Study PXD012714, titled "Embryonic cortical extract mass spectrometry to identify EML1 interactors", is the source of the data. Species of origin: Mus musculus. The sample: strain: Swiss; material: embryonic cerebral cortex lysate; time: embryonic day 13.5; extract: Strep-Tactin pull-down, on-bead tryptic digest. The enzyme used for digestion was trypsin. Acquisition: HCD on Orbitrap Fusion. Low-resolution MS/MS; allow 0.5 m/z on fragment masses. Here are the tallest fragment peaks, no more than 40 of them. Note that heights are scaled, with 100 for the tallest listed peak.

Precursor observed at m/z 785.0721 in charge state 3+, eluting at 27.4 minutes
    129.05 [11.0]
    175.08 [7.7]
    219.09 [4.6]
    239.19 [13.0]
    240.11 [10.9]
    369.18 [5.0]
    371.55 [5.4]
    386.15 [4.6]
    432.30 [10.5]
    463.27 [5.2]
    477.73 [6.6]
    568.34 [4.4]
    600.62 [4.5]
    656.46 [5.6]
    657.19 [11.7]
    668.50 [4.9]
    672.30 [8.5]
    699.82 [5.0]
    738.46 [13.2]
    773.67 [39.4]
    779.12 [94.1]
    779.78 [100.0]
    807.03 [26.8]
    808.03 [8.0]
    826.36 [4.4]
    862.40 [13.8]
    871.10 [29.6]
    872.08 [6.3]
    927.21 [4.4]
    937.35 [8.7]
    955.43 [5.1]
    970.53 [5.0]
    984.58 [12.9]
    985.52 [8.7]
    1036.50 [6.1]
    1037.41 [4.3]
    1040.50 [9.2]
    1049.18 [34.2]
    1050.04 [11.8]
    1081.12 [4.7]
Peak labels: b2++ = 129.05, y1 = 175.08, b2-H2O = 239.19, b3-NH3 = 369.18, b3 = 386.15, b9-H2O++ = 568.34, b11-H2O++ = 668.50, y17+++ = 699.82, y12++ = 738.46, parent-H2O+++ = 779.12, y13++ = 807.03, y14-NH3++ or y14-H2O++ = 862.40, y14++ = 871.10, b16++ = 955.43, y16++ = 984.58, y17-NH3++ or y17-H2O++ = 1040.50, y17++ = 1049.18, b18-H2O++ = 1081.12
Candidate: QKENIQHFQAEEEANLLRR
Confidence in the match: 99%
PTMs: none; Precursor mass error: +0.4 ppm; Explained intensity: 52%; Species: Mus musculus